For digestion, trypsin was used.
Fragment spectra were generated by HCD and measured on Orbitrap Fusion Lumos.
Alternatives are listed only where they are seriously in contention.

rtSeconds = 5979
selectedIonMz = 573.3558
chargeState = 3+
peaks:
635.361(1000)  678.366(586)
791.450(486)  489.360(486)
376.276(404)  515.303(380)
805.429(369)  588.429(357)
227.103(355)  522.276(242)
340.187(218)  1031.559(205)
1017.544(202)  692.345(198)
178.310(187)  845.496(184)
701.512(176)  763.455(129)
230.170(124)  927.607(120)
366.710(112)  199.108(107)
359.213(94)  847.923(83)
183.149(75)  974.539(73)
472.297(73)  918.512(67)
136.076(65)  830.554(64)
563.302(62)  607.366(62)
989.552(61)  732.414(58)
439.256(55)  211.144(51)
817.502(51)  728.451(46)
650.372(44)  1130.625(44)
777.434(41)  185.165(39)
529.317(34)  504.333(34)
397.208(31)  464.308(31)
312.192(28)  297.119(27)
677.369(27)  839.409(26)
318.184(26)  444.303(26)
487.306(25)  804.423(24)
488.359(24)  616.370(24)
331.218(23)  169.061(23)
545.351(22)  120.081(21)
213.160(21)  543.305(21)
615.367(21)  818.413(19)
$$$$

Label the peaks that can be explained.
* 376.276 = y1
* 489.360 = y2
* 588.429 = y3
* 701.512 = y4
* 830.554 = y5
* 927.607 = y6
* 464.308 = y6^2+
* 515.303 = b3
* 678.366 = b4
* 791.450 = b5
* 1017.544 = b7
* 1130.625 = b8
* 487.306 = a3
* 650.372 = a4
* 763.455 = a5
* 989.552 = a7
* 183.149 = internal-IP-CO
* 185.165 = internal-IV-CO
* 199.108 = internal-PE-CO
* 211.144 = internal-IP
* 213.160 = internal-IV
* 227.103 = internal-PE
* 340.187 = internal-IPE
* 439.256 = internal-PEIV
* 136.076 = Y immonium
* 230.170 = whole tag

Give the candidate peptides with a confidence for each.
[TMT6plex]-GLDYIPEIVLK[TMT6plex] (confident)

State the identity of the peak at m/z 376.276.
The annotation at m/z 376.276 is y1, which stands for the last residue (K), charge 1+.

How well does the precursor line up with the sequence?
Calculated m/z 573.3550 implies an error of +1.4 ppm.

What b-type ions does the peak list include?
b3, b4, b5, b7 and b8.